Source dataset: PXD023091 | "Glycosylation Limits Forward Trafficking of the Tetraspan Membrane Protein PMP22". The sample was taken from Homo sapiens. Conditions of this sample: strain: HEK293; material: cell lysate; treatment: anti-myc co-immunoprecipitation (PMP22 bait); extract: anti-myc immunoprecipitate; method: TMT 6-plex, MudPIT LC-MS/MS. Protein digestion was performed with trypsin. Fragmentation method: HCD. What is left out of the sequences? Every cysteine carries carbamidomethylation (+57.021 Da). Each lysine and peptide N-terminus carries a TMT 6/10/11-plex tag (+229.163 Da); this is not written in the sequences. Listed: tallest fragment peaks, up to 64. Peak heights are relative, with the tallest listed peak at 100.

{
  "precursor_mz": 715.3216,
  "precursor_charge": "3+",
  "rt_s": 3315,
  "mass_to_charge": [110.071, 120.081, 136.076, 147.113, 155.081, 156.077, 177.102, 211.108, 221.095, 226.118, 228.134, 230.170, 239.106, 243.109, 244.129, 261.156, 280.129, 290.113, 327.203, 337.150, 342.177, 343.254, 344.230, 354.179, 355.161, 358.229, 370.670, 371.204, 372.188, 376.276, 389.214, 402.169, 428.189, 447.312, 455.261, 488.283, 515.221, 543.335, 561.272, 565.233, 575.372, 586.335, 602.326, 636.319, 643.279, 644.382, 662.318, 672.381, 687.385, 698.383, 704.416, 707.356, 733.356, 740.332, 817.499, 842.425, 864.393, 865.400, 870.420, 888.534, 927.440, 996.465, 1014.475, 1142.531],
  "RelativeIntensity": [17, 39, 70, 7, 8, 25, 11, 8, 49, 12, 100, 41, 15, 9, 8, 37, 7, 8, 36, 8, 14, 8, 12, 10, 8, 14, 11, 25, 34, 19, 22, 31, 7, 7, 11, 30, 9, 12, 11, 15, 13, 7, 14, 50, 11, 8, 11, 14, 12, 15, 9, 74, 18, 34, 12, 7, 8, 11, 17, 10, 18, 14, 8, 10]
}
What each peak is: 110.071: immonium H | 120.081: immonium F | 136.076: immonium Y | 156.077: y1 | 226.118: internal PGA | 230.170: whole tag | 358.229: b1 | 370.670: y8++ | 428.189: y4 | 515.221: y5 | 636.319: b3 | 643.279: y7 | 707.356: b4 | 740.332: y8 | 842.425: a5 | 870.420: b5 | 927.440: b6 | 996.465: b7-H2O | 1014.475: b7 | 1142.531: b9
Rank 1: QYDAYGSAGFDPGASGSQH
ID confidence: 98%
Not ruled out: none
PTMs: only the fixed ones | Chemical formula: C90[13C]4H131N24[15N]O33 | Calculated mass: 2142.9446 Da | Precursor mass error: -0.7 ppm | Matched intensity: 40% | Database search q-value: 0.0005 | Protein: DnaJ homolog subfamily A member 3, mitochondrial (DNAJA3, Q96EY1) | Termini: one end was not made by the enzyme